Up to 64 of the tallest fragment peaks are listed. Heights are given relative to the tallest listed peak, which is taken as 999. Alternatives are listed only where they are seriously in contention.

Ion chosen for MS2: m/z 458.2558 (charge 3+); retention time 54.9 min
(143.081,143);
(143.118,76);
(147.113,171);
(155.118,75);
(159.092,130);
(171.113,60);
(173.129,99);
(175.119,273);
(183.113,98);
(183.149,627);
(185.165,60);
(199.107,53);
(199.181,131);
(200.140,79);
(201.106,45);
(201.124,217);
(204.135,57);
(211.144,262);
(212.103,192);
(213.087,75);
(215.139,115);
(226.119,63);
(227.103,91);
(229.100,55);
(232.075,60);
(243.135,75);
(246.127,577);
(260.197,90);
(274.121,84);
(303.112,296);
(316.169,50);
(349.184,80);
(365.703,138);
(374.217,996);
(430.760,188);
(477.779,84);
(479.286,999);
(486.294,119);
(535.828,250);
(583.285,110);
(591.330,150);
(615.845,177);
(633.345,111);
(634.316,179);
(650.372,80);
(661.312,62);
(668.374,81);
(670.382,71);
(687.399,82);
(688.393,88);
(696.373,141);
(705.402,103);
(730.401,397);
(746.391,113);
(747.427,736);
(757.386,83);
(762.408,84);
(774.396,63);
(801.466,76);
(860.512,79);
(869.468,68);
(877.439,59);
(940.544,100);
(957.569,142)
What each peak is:
- b2, 143.081
- y1, 175.119
- int LP-CO, 183.149
- int LP, 211.144
- int AC[Carbamidomethyl], 232.075
- int C[Carbamidomethyl]L-CO, 246.127
- int C[Carbamidomethyl]L, 274.121
- b3, 303.112
- y6-NH3++, 365.703
- y6++, 374.217
- y7++, 430.760
- y8++, 479.286
- y9++, 535.828
- y10++, 615.845
- y5-NH3, 633.345
- y5, 650.372
- y6-NH3, 730.401
- y6, 747.427
- y7, 860.512
- y8-NH3, 940.544
- y8, 957.569
Proposed peptide: AAC[Carbamidomethyl]LPLPGYRVR - near certain, 99%
Mods: carbamidomethylation on C3
Formula: C61H101N19O15S
Monoisotopic mass: 1371.7445 Da
Precursor error: +0.8 ppm
Share of listed intensity explained: 62%
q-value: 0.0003
Observed mass: 1371.746 Da

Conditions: Species of origin: Equus caballus. Digestion: trypsin. Fragment ions were generated by HCD.